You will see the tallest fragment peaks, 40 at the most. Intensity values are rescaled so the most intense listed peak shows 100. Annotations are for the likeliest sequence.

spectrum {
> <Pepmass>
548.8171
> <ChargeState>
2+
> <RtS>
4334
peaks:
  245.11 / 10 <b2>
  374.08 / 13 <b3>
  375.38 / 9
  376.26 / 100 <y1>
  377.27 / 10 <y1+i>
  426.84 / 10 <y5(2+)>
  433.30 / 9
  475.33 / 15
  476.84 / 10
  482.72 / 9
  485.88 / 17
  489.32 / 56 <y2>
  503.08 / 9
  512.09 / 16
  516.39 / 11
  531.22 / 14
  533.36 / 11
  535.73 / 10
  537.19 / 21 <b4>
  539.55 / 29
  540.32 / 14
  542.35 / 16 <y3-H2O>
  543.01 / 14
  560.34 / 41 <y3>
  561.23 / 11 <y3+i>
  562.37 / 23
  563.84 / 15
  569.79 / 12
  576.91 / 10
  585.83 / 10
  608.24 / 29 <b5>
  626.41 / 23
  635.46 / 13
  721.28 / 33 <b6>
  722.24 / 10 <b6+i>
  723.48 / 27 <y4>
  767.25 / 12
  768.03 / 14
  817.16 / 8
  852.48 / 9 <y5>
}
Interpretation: MLEYALK[TMT6plex]
How sure: confident, 98%
Other candidates: none
PTMs: a TMT 6/10/11-plex tag on K7; Chemical formula: C48[13C]4H86N9[15N]O13S; Precursor mass error: -0.4 ppm; Bond coverage: 5 of 6; Measured neutral mass: 1095.620 Da; Residues the ladder does not order: M1-L2

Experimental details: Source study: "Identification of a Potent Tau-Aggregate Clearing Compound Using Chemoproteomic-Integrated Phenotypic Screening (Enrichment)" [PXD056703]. Source species: Homo sapiens. Sample conditions: strain: SH-SY5Y; material: cell lysate; extract: streptavidin enrichment of probe-labelled proteins. Cleaved with trypsin. Instrument: Orbitrap Fusion Lumos, CID. Expect fragment mass errors of up to 0.5 m/z.